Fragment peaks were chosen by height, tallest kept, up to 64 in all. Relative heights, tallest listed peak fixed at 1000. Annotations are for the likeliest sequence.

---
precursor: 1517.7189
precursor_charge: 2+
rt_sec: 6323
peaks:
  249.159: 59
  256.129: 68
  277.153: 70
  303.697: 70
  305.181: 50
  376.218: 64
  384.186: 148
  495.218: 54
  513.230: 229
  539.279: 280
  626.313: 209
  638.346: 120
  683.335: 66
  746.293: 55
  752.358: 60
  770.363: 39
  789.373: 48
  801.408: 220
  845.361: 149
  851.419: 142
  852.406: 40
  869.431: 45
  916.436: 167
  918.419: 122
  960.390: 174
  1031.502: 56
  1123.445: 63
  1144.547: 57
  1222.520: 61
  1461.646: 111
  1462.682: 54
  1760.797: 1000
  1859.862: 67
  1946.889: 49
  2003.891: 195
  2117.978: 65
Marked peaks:
ion	m/z
y_3 +SAK	305.181
y_4 +A	376.218
y_5 +Y	539.279
y_6 +V	638.346
y_7 +Y	801.408
y_8 +D	916.436
y_10 +EV	1144.547
y_16	1760.797
y_17 +V	1859.862
y_18 +S	1946.889
b_2 +IY	277.153
b_8	789.373
b_9 +E	918.419
b_10 +L	1031.502
a_2	249.159
internal PAS	256.129
internal PASGA	384.186
internal PASGAE	513.230
First choice: IYEPASGAELGSVPAMSTEEVDYVYASAK
Probability: 99%
Modified residues: none
Molecular formula: C134H204N30O48S
Mass error: +2.2 ppm
Matched intensity: 63%
Bond coverage: 14 of 28
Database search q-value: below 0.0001
Protein match: NADP-dependent glyceraldehyde-3-phosphate dehydrogenase (gapN, Q59931)
Species: Streptococcus mutans
Measured neutral mass: 3033.423 Da
Stretches of unproven order: I1-Y2, E3-A8, P14-E19, E20-V21, S27-K29

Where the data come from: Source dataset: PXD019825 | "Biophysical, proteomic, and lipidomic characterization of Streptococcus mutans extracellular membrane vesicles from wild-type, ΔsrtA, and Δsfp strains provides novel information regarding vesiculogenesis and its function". The biological material was derived from Streptococcus mutans serotype C. The sample: material: cytoplasmic membrane; medium: Terleckyj defined medium; genotype: srtA deletion. The sample was digested using trypsin. The spectra were recorded on Q Exactive HF.